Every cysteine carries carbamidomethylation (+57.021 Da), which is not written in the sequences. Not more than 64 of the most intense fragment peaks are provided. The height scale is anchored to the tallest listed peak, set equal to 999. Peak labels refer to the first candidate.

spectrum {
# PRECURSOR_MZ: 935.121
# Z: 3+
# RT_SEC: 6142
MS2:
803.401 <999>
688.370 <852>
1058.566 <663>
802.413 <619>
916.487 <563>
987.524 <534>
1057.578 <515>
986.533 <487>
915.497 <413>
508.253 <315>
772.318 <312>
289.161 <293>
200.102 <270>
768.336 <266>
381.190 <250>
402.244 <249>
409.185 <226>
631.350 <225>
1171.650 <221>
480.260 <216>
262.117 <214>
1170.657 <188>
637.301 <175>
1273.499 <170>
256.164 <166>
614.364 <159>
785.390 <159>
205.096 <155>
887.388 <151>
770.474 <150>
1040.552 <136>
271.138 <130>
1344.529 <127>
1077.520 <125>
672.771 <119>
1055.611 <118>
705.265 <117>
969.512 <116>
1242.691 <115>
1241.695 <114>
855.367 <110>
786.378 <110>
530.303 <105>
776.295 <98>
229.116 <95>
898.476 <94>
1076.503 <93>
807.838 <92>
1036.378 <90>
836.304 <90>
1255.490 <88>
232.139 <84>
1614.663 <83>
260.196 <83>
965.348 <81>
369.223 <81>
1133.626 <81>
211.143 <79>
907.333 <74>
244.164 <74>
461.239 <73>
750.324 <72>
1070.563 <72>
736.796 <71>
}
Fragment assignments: y2 +LK = 260.20, y5 +PAW = 614.36, y9 = 1070.56, b8 = 887.39
First choice: ELGEQCGIPSYLIDSANDINPAWLK
Certainty: 60%

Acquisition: Biological source: Nitrospira moscoviensis. Sample conditions: run type: fraction series; strain: M-1; genome: NZ_CP011801.1; material: cells; medium: NOB mineral salts medium with nitrite; setting: membrane bioreactor, steady state; extract: soluble protein fraction, high pH reversed-phase fractionated; fraction: high pH fraction 6. Protease: trypsin. MS/MS acquired on Q Exactive.